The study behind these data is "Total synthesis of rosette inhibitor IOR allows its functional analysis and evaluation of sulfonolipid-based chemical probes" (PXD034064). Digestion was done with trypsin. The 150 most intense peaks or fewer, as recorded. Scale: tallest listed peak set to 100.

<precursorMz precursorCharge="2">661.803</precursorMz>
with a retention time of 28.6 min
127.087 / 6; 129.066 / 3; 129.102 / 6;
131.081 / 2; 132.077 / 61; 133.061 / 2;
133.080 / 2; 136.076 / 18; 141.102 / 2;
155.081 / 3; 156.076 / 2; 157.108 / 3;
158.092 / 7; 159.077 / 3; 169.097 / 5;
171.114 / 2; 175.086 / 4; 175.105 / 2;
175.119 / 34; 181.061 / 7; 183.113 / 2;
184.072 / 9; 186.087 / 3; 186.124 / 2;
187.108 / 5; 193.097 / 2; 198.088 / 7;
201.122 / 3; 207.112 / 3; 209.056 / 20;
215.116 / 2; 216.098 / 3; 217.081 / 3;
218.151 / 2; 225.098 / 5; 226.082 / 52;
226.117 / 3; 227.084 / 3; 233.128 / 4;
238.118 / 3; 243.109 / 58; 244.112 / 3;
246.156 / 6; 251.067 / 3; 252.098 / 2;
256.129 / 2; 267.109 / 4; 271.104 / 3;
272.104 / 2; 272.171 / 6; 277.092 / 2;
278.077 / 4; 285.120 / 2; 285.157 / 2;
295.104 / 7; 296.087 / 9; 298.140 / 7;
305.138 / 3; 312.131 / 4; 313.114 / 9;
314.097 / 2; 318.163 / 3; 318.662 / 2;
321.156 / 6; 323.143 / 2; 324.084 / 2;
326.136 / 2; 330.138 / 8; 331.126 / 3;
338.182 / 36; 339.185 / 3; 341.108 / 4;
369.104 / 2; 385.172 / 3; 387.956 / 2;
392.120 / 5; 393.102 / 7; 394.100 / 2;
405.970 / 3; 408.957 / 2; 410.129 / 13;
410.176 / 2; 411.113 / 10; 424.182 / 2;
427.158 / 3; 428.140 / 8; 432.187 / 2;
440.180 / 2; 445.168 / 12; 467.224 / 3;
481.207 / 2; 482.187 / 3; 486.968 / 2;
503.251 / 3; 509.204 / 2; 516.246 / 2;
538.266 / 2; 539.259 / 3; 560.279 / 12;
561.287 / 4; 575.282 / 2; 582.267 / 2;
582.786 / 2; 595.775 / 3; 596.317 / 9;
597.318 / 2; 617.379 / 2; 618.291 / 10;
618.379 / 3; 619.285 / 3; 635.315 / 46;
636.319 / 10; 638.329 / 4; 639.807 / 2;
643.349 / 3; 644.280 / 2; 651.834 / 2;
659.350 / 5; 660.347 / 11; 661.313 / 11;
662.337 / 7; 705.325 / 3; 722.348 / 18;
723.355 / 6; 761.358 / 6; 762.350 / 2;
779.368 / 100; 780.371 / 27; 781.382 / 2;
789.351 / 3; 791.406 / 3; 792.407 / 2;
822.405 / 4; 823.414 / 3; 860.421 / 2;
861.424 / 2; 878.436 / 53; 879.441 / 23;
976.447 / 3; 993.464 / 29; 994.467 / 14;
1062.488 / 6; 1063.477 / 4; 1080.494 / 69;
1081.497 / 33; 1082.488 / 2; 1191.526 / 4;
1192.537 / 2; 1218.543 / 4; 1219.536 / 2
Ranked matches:
1. NQSDVGSPAEYR (prob. 0.99)
Modifications: none; Molecular formula: C54H83N17O22; Matched intensity: 65%; Protein: Serine/threonine-protein phosphatase 2A 55 kDa regulatory subunit B (PTSG_10929, F2URF0); Position in protein: 63-74; Species: Salpingoeca rosetta; Residues the ladder does not order: N1-Q2
Fragment assignments: 175.119 y_1, 338.182 y_2, 467.224 y_3, 538.266 y_4, 635.315 y_5, 722.348 y_6, 779.368 y_7, 878.436 y_8, 993.464 y_9, 1080.494 y_10, 243.109 b_2, 330.138 b_3, 445.168 b_4, 157.108 y_1-H2O, 158.092 y_1-NH3, 321.156 y_2-NH3, 618.291 y_5-NH3, 705.325 y_6-NH3, 761.358 y_7-H2O, 860.421 y_8-H2O, 1062.488 y_10-H2O, 1063.477 y_10-NH3, 1191.526 y_11-NH3, 595.775 y_11-H2O^2, 225.098 b_2-H2O, 226.082 b_2-NH3, 312.131 b_3-H2O, 313.114 b_3-NH3, 427.158 b_4-H2O, 428.140 b_4-NH3, 215.116 a_2, 141.102 internal-PA-CO, 169.097 internal-PA, 198.088 internal-QS-H2O, 216.098 internal-QS, 238.118 internal-SPA-H2O, 256.129 internal-SPA, 298.140 internal-PAE, 331.126 internal-QSD, 385.172 internal-SPAE, 136.076 Y immonium, 227.084 b_2-NH3 iso1, 244.112 b_2 iso1, 339.185 y_2 iso1, 636.319 y_5 iso1, 723.355 y_6 iso1, 780.371 y_7 iso1, 861.424 y_8-H2O iso1, 879.441 y_8 iso1, 994.467 y_9 iso1, 1081.497 y_10 iso1, 1192.537 y_11-NH3 iso1